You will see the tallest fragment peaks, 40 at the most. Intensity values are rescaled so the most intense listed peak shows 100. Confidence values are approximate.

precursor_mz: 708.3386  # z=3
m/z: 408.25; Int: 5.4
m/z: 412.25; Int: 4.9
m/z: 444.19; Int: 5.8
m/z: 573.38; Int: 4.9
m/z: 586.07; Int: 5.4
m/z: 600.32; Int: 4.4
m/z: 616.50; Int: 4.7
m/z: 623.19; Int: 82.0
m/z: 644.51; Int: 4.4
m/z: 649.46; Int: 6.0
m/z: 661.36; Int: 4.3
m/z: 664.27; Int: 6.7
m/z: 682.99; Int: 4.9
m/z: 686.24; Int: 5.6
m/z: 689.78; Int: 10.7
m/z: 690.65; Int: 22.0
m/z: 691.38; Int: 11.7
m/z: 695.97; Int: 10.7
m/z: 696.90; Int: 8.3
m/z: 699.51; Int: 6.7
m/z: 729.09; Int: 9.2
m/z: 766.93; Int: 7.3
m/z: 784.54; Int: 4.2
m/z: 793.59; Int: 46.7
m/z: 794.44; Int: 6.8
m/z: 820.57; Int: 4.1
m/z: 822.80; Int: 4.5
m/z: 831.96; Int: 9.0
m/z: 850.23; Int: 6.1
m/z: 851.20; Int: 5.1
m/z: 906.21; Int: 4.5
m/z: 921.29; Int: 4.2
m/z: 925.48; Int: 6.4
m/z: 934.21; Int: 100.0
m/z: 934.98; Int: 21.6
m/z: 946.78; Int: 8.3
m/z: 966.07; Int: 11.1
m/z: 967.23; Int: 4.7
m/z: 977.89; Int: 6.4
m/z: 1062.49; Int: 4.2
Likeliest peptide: QQPAIEFEEVEHLEGPDR
Estimated confidence: 0.90
Modifications: none
Mass error: -1.3 ppm
Share of listed intensity explained: 55%
Bonds covered: 7 of 17
From protein: dUTP diphosphatase (SAMN02745229_01056, A0A1M5WL01)
Precursor neutral mass: 2121.994 Da
Residues the ladder does not order: P3-I5, F7-E11, G15-R18
Interpreted peaks: 412.25 y7++, 444.19 y4, 573.38 y5, 623.19 y16+++, 686.24 y6, 729.09 y12++, 793.59 y13++, 934.21 y16++, 966.07 b17-H2O++

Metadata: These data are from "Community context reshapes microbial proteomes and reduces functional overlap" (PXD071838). Proteins were cut into peptides with trypsin. Tandem mass spectra were obtained by CID. Fragment tolerance: 0.5 m/z.